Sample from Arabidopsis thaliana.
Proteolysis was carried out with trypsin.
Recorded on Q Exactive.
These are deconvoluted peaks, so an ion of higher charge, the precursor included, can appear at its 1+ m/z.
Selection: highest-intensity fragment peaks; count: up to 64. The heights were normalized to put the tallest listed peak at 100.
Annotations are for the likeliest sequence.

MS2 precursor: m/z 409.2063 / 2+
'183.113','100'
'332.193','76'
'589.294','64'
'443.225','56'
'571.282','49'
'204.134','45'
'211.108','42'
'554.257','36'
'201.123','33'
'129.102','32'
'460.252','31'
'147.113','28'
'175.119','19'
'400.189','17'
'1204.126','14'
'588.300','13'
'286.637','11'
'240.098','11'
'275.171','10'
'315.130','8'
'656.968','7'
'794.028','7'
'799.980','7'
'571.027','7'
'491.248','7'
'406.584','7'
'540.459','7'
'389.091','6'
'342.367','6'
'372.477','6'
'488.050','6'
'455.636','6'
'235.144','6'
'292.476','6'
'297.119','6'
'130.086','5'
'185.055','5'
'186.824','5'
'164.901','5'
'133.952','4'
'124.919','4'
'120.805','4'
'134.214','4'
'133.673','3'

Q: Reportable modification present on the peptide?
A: No, none.

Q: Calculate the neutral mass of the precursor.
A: In daltons, 816.398, from (m/z − 1.00728) × 2.

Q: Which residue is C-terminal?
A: It is lysine (K).

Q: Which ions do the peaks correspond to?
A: y1 +K = 147.113; y2 +G = 204.134; y3 +A = 275.171; y4 +G = 332.193; y5 +Q = 460.252; y6 +E = 589.294; y1-H2O = 129.102; y1-NH3 = 130.086; y5-NH3 = 443.225; y6-H2O = 571.282; y6-NH3²⁺ = 286.637; b2-H2O = 211.108; a2 = 201.123; int(EQG-H2O) = 297.119; int(EQG) = 315.130

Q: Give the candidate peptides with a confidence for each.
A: EVEQGAGK
Probability: 0.99

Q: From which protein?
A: Protein TOC75-3, chloroplastic (TOC75-3, Q9STE8), residues 683 to 690; number of other genes with the same peptide: 4.